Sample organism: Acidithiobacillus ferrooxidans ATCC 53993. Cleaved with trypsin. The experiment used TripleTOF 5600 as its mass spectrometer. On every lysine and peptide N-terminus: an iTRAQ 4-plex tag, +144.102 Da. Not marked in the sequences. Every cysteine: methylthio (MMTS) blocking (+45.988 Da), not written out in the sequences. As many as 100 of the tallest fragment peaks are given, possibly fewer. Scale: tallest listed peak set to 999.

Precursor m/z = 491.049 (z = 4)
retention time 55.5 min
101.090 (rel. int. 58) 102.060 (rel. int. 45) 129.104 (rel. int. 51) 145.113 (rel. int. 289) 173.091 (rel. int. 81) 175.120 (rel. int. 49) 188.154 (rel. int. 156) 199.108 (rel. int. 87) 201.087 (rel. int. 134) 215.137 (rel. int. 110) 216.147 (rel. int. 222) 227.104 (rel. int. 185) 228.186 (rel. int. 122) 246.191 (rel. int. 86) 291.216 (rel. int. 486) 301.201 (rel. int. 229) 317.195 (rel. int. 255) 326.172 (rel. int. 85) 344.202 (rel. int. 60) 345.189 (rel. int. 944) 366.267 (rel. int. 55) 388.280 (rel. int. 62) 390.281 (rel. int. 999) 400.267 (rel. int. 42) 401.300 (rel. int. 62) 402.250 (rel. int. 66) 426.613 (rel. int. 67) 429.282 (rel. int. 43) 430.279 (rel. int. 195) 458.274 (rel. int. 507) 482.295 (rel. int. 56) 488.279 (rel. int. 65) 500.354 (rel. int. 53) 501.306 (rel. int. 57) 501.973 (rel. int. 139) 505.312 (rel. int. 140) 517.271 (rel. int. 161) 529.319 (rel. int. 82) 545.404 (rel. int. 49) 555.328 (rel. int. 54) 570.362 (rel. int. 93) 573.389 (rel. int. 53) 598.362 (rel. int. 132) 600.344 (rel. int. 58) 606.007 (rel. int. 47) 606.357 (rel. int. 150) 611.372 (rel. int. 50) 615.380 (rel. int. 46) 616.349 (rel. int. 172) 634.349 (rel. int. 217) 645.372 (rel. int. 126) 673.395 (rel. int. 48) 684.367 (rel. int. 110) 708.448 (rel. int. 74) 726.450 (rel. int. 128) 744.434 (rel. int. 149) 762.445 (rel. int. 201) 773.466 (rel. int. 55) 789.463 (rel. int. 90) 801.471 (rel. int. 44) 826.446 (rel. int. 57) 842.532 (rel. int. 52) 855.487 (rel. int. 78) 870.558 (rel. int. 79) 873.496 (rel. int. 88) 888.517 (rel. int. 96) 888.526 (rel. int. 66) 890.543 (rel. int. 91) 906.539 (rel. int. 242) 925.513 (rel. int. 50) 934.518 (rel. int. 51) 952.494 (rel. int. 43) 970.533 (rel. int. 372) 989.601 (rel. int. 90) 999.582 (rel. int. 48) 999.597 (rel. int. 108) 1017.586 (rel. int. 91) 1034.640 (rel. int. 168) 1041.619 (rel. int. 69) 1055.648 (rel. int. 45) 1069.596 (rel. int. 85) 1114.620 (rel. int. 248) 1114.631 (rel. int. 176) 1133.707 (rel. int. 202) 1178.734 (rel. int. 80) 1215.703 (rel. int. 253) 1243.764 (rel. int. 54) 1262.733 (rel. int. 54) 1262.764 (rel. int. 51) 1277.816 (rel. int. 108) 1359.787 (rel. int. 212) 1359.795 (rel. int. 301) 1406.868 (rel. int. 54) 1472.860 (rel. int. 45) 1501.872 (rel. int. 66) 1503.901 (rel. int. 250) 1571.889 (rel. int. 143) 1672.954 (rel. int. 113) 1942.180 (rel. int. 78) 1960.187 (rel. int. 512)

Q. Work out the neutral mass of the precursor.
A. 1960.167 Da, calculated as (m/z − 1.00728) × 4.

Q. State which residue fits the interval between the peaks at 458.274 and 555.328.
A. For a gap of 97.054, the match is proline (P), with residue mass 97.053.

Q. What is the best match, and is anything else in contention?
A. AEIPEVKKEDVK
Match confidence: 99%

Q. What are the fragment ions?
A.
a1: 188.154
int PE-CO: 199.108
b1: 216.147
int PE: 227.104
y1: 291.216
a2: 317.195
int PEV: 326.172
b2: 345.189
y2: 390.281
int KE: 402.250
y7+++: 426.613
a3: 430.279
b3: 458.274
y3-NH3: 488.279
y9+++: 501.973
y3: 505.312
int KED: 517.271
int KK: 545.404
b4: 555.328
y4-H2O: 616.349
y4: 634.349
b5: 684.367
y5-H2O: 888.526
y5: 906.539
b7: 1055.648
y6: 1178.734
y7: 1277.816
y8: 1406.868
y9: 1503.901
b10: 1571.889

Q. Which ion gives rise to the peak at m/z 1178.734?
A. The ion y6 gives the peak at m/z 1178.734; it corresponds to the last 6 residues (KKEDVK), charge 1+.

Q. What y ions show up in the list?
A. y1, y2, y3, y4, y5, y6, y7, y8 and y9.

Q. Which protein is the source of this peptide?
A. Hsp20/alpha crystallin family protein (DN052_15375, A0A2W1KDV3), residues 55 to 66.

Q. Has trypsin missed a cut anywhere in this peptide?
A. Yes; the enzyme missed 2, after K7 and K8.